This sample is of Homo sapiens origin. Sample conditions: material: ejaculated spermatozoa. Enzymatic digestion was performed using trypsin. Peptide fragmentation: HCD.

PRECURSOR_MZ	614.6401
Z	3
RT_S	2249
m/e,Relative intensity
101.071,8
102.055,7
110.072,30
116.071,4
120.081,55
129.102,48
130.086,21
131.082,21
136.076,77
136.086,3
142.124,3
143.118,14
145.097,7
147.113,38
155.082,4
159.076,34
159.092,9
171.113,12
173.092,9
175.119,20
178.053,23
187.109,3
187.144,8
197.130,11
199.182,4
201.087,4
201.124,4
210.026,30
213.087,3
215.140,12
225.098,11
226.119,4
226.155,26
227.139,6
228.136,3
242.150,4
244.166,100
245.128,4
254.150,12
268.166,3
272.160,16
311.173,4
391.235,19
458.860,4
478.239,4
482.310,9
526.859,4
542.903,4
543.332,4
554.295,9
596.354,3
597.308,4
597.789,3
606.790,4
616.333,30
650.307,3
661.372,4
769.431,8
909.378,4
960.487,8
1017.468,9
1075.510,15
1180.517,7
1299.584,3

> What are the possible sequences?
TGLTAVSHN[+0.9840]GSYVYFPK
How sure: confident, 99%
Other possibilities: none found

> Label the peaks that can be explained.
  244.166 y(2)
  136.076 imm(Y)
  120.081 imm(F)
  129.102 y(1)-H2O
  147.113 y(1)
  159.076 b(2)
  110.072 imm(H)
  226.155 y(2)-H2O
  130.086 y(1)-NH3
  131.082 a(2)
  391.235 y(3)
  272.160 b(3)
  1075.510 y(9)
  143.118 internal-GL-CO
  254.150 b(3)-H2O
  215.140 internal-LT
  171.113 internal-GL
  225.098 internal-SH
  197.130 internal-LT-H2O
  173.092 internal-TA
  554.295 y(4)
  187.144 internal-LT-CO
  960.487 y(8)
  145.097 internal-TA-CO
  227.139 y(2)-NH3
  245.128 internal-FP
  606.790 y(10)(2+)
  155.082 internal-TA-H2O
  187.109 internal-VS
  1299.584 y(11)
  650.307 y(11)(2+)
  597.789 y(10)-H2O(2+)